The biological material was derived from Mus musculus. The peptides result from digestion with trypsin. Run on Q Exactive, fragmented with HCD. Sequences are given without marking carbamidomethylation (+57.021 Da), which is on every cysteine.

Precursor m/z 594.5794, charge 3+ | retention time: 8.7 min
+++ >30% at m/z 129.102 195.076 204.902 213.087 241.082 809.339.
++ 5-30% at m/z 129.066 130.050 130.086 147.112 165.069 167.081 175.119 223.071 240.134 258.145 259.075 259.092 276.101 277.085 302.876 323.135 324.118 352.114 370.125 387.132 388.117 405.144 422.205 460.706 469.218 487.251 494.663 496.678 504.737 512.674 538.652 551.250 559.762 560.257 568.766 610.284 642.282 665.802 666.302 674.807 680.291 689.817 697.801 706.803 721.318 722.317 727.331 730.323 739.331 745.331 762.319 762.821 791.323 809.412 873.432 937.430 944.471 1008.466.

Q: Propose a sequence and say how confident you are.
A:
1. [Gln->pyro-Glu]-QEEEM[Oxidation]QAKEEEM[Oxidation]QK: 99%

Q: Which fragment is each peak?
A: 129.102 is y1-H2O, 130.086 is y1-NH3, 147.112 is y1, 213.087 is a2, 223.071 is b2-H2O, 241.082 is b2, 258.145 is y2-NH3, 259.075 is int. EM[Oxidation]-H2O, 259.092 is int. EE, 276.101 is int. M[Oxidation]Q, 277.085 is int. EM[Oxidation], 352.114 is b3-H2O, 370.125 is b3, 387.132 is int. EM[Oxidation]Q-H2O, 405.144 is int. EM[Oxidation]Q, 422.205 is y3, 460.706 is y7-NH3++, 469.218 is y7++, 487.251 is y4-CH4SO, 504.737 is y8++, 551.250 is y4, 559.762 is y9-H2O++, 560.257 is y9-NH3++, 568.766 is y9++, 610.284 is y10-CH4SO++, 642.282 is y10++, 674.807 is y11-CH4SO++, 680.291 is y5, 697.801 is y11-H2O++, 706.803 is y11++, 745.331 is y6-CH4SO, 762.319 is y12-H2O++, 762.821 is y12-NH3++, 791.323 is y6-H2O, 809.339 is y6, 873.432 is y7-CH4SO, 937.430 is y7, 944.471 is y8-CH4SO, 1008.466 is y8

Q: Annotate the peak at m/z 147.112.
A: m/z 147.112 = y1; the last residue (K), charge 1+.

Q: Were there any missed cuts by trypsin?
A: Yes, 1: after K8.

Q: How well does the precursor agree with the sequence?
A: Calc. m/z 594.5783, error +1.8 ppm.